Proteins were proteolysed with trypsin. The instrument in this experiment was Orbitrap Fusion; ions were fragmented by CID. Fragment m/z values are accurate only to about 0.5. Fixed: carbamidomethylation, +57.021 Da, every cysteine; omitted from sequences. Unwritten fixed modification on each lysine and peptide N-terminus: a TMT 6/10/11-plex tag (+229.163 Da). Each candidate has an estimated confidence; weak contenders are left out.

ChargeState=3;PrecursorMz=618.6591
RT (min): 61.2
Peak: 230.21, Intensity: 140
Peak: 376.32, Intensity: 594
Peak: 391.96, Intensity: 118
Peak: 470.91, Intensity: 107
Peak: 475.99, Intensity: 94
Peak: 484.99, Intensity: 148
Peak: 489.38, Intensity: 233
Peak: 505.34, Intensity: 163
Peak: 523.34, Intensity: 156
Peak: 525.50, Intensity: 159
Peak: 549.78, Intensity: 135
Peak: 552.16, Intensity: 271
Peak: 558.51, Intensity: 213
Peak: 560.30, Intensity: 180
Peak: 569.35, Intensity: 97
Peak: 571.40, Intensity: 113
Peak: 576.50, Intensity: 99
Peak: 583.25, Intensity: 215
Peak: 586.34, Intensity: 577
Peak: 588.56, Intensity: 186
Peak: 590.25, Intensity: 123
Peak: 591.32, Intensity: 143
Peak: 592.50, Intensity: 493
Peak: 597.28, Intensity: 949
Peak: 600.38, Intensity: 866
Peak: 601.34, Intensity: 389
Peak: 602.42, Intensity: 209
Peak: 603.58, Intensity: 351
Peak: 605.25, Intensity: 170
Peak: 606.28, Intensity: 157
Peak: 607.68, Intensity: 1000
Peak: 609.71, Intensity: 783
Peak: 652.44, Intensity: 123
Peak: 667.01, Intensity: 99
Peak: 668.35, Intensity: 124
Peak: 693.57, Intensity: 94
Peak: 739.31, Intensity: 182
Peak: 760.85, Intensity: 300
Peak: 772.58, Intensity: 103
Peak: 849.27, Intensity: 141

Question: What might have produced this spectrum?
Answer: STLHNWM(+15.99)SEFK
Confidence in the match: 0.99

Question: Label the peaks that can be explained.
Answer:
376.32 → y1 +K
523.34 → y2 +F
652.44 → y3 +E
739.31 → y4 +S
668.35 → b4
391.96 → b5^2+ +N
484.99 → b6^2+ +W
558.51 → b7^2+ +M(+15.99)
505.34 → y2-18
475.99 → b6-18^2+

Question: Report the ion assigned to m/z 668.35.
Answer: What appears at m/z 668.35 is b4, namely the first 4 residues (STLH), charge 1+.

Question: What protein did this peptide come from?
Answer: SWI/SNF-related matrix-associated actin-dependent regulator of chromatin subfamily A member 5 (SMARCA5, O60264), residues 239 to 249.

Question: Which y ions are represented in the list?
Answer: y1, y2, y3 and y4.

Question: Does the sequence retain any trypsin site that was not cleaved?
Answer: None were missed.